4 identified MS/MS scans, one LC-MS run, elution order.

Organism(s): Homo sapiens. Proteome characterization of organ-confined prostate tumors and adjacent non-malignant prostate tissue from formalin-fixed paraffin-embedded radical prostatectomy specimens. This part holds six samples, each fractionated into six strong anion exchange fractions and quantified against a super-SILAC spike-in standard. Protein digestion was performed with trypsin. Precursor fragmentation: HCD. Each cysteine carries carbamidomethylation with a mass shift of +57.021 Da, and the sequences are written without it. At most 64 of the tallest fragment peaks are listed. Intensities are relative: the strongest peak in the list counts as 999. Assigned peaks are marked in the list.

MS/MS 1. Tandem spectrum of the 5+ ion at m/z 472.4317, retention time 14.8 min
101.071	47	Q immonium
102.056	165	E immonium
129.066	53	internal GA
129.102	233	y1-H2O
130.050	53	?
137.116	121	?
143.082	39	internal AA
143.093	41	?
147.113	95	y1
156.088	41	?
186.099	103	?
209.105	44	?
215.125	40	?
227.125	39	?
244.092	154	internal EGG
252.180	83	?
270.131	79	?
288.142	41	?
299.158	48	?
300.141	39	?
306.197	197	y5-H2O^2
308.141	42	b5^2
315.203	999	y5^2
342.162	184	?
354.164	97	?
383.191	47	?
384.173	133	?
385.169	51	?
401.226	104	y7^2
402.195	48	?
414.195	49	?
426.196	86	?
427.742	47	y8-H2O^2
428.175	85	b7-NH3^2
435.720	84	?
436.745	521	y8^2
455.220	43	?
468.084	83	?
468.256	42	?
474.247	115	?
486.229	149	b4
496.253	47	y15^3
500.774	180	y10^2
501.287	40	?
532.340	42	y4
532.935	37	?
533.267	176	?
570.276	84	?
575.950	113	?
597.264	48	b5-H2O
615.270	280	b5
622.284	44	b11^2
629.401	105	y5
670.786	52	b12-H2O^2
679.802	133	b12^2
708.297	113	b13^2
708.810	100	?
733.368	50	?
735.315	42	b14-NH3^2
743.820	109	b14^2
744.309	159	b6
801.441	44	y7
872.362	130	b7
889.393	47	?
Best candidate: AREEEEQKEGGDGAAGDPKKEK
Est. probability: 99%
Modified residues: none
Elemental formula: C95H156N30O40

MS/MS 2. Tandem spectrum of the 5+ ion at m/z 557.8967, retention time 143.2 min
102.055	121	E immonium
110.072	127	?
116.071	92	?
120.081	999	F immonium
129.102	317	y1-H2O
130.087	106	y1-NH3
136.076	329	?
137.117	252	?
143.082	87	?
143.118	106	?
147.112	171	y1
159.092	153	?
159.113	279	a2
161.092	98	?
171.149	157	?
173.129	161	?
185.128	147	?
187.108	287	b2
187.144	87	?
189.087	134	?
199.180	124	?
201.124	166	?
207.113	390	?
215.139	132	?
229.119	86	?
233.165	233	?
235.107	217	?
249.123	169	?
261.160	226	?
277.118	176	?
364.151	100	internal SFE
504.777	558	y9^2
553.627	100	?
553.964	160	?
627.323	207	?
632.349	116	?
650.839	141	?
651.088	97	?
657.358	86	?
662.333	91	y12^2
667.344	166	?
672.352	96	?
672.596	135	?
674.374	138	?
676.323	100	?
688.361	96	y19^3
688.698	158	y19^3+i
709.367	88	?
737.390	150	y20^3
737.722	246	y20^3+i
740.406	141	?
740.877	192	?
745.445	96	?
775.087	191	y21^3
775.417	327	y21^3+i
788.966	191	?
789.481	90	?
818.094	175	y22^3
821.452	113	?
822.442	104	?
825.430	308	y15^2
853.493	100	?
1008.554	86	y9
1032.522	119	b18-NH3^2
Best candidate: VSFELFADKVPKTAEN(+0.98)FRALSTGEK
Est. probability: 90%
Modified residues: deamidation on N16
Elemental formula: C126H197N31O40

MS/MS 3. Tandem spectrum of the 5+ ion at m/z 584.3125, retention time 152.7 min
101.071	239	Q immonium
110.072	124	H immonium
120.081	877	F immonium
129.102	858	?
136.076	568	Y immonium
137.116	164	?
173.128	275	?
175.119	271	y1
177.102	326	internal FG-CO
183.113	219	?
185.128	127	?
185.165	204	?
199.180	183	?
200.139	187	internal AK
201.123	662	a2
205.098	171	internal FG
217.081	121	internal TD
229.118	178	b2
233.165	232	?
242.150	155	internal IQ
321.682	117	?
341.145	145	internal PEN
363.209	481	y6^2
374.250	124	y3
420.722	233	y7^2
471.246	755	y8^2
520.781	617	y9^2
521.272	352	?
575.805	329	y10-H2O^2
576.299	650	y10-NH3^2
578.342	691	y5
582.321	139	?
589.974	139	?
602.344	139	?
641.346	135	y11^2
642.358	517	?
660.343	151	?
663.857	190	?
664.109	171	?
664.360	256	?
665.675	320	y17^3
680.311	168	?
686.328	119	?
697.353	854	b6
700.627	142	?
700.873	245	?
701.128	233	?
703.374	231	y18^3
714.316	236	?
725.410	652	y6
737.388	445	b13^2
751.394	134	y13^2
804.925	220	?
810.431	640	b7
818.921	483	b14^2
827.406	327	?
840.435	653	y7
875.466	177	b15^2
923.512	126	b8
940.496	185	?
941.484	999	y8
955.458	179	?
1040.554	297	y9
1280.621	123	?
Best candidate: DLKPENLLIDHQGYIQVTDFGFAKR
Est. probability: 99%
Modified residues: none
Elemental formula: C133H205N35O39

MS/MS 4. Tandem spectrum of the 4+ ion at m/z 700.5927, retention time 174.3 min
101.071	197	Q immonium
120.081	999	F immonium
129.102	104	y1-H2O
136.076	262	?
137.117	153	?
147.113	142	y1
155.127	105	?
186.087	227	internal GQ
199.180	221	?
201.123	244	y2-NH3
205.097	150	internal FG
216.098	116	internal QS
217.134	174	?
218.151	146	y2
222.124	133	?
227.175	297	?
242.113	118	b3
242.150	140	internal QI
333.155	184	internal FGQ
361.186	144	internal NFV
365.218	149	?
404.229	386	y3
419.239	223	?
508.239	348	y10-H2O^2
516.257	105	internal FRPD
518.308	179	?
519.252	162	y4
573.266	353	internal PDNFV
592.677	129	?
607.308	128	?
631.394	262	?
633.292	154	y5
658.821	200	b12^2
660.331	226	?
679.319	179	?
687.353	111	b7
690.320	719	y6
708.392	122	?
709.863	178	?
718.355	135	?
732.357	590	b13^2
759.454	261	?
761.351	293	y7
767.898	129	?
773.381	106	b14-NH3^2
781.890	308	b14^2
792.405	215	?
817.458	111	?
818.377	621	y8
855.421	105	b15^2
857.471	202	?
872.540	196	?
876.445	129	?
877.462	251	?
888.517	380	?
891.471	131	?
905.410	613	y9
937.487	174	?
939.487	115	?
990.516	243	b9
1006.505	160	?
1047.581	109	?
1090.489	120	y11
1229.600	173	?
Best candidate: SGPFGQIFRPDNFVFGQSGAGNN(+0.98)WAK
Est. probability: 90%
Could also be: SGPFGQIFRPDNFVFGQSGAGN(+0.98)NWAK [10%]
Positional isomers that this scan does not fully resolve.
Modified residues: deamidation on N23
Elemental formula: C128H179N35O37